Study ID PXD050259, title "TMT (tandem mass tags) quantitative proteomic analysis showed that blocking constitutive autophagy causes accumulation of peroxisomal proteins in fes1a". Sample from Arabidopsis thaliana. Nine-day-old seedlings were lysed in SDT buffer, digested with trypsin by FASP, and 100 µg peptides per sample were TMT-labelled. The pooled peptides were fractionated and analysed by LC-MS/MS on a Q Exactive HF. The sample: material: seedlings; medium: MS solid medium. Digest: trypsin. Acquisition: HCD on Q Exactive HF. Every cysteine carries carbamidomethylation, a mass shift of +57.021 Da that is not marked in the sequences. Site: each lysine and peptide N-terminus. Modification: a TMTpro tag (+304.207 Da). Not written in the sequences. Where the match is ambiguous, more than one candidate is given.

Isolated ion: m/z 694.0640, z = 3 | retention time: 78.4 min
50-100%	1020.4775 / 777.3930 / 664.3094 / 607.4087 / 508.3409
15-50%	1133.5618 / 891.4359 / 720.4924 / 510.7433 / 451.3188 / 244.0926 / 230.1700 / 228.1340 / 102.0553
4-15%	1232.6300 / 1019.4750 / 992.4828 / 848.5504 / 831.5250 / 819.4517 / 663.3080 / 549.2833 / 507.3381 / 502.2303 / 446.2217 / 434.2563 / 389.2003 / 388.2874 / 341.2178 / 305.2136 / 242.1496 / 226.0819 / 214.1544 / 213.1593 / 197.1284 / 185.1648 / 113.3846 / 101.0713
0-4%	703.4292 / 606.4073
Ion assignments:
- y(2), 508.3409
- b(6), 1020.4775
- b(3), 664.3094
- b(4), 777.3930
- y(3), 607.4087
- b(5), 891.4359
- y(1), 451.3188
- NE internal, 244.0926
- LN internal, 228.1340
- b(7), 1133.5618
- y(4), 720.4924
- imm(E), 102.0553
- intact tag, 305.2136
- NE-H2O internal, 226.0819
- a(6), 992.4828
- b(2), 549.2833
- imm(Q), 101.0713
- b(1), 434.2563
- b(8), 1232.6300
- IVQ internal, 341.2178
- QL-CO internal, 214.1544
- IV-CO internal, 185.1648
- y(5), 848.5504
- y(5)-NH3, 831.5250
- QL internal, 242.1496
- IV internal, 213.1593
Best match: EDDLNEIVQLVGK [99%]
PTMs: only the fixed ones; Formula: C79[13C]14H156N18[15N]4O30; Calculated mass: 2079.1709 Da; Precursor error: -0.3 ppm; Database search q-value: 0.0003